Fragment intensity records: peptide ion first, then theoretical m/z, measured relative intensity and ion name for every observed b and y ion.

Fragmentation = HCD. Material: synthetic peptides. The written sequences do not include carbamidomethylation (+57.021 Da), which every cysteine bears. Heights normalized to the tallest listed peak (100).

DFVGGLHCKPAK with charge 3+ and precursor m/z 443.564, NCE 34
147.113 43 y1
218.150 10 y2
263.103 34 b2
315.203 38 y3
370.697 34 y6++
455.750 19 y8++
484.261 100 y9++
533.795 58 y10++
603.328 28 y5
740.387 22 y6
967.514 7 y9

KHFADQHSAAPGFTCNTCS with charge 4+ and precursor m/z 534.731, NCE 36
106.050 58 y1
266.081 24 y2
266.161 15 b2
365.177 1 b10+++
367.128 5 y3
413.230 5 b3
432.709 10 b7++
476.225 15 b8++
481.171 2 y4
499.241 8 b14+++
511.744 31 b9++
547.262 100 b10++
595.789 6 b11++
599.294 14 b5
624.299 87 b12++
641.202 2 y5
697.834 25 b13++
727.352 3 b6
748.357 7 b14++
828.373 10 b15++
864.411 3 b7
1022.480 4 b9
1093.517 14 b10

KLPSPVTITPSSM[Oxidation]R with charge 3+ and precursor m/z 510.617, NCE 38
175.119 26 y1
242.186 10 b2
262.166 2 b5++
297.139 43 y5++
339.239 2 b3
347.663 4 y6++
362.224 6 b7++
409.186 8 y3
426.271 23 b4
496.218 30 y4
523.324 8 b5
593.271 100 y5
622.392 20 b6
694.319 22 y6
723.440 35 b7
807.403 5 y7
836.524 12 b8
908.451 10 y8

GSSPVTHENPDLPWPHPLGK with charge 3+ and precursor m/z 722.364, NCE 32
145.061 3 b2
147.113 5 y1
204.134 11 y2
276.169 2 y5++
317.218 4 y3
324.695 6 y6++
414.271 73 y4
417.735 4 y7++
428.214 2 b5
466.261 23 y8++
503.733 2 b10++
522.803 5 y9++
551.330 10 y5
561.247 7 b11++
617.789 4 b12++
628.843 2 y11++
648.383 100 y6
666.315 7 b13++
666.321 7 b7
795.363 10 b8
818.915 2 y14++
834.462 16 y7
869.439 3 y15++
909.406 28 b9
918.973 2 y16++
931.515 79 y8
967.500 10 y17++
1011.016 2 y18++
1044.599 11 y9
1121.486 32 b11
1159.626 2 y10
1234.570 23 b12
1256.679 6 y11
1370.722 2 y12
1499.764 2 y13
1517.702 3 b14

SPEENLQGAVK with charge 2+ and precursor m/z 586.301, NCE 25
147.113 17 y1
185.092 27 b2
246.181 11 y2
314.135 19 b3
317.218 3 y3
365.216 1 y7++
374.240 26 y4
443.177 13 b4
494.259 4 y9++
502.298 22 y5
542.785 100 y10++
557.220 7 b5
615.382 15 y6
670.304 7 b6
729.425 31 y7
798.363 5 b7
855.384 2 b8
858.468 35 y8
926.421 5 b9
987.511 38 y9
1025.490 6 b10
1084.563 2 y10

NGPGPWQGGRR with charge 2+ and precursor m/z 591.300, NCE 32
172.072 11 b2
175.119 93 y1
269.124 15 b3
326.146 17 b4
380.204 5 y6++
388.242 5 y3
428.730 27 y7++
445.263 8 y4
457.241 7 y8++
505.768 100 y9++
534.278 67 y10++
573.322 12 y5
851.379 13 b9
856.454 12 y7
913.475 10 y8
1007.481 33 b10

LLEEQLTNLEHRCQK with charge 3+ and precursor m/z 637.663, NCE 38
147.113 31 y1
227.175 55 b2
275.171 27 y2
356.218 5 b3
364.685 5 y5++
435.202 12 y3
485.748 11 y7++
542.769 10 y8++
591.303 29 y4
593.293 38 y9++
613.319 100 b5
649.835 29 y10++
713.865 14 y11++
728.362 74 y5
778.386 26 y12++
842.907 37 y13++
857.405 42 y6
899.449 15 y14++
970.489 24 y7
1084.532 39 y8
1185.579 57 y9
1298.663 22 y10
1426.722 5 y11

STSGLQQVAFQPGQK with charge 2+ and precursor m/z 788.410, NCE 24
147.113 14 y1
275.171 6 y2
333.140 6 b4
429.246 100 y4
446.225 15 b5
557.304 26 y5
574.283 13 b6
702.342 18 b7
704.373 31 y6
775.410 65 y7
801.410 14 b8
872.447 9 b9
874.478 42 y8
1002.537 38 y9
1019.516 9 b10
1130.595 29 y10
1147.574 20 b11

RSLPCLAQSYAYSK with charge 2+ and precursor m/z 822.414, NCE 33
147.113 41 y1
234.145 100 y2
357.224 24 b3
397.208 54 y3
399.718 16 b7++
463.747 6 b8++
468.245 26 y4
507.263 33 b9++
614.308 13 b5
624.314 16 b11++
631.309 13 y5
718.341 16 y6
727.392 25 b6
798.429 37 b7
917.436 9 y8
926.488 35 b8
1013.520 47 b9
1030.520 7 y9
1176.583 33 b10
1247.620 91 b11
1287.604 15 y11
1410.683 49 b12
1497.715 22 b13

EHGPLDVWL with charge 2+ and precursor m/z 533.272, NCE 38
132.102 67 y1
267.109 72 b2
318.181 34 y2
324.130 45 b3
534.267 14 b5
649.294 100 b6
748.362 92 b7
934.442 6 b8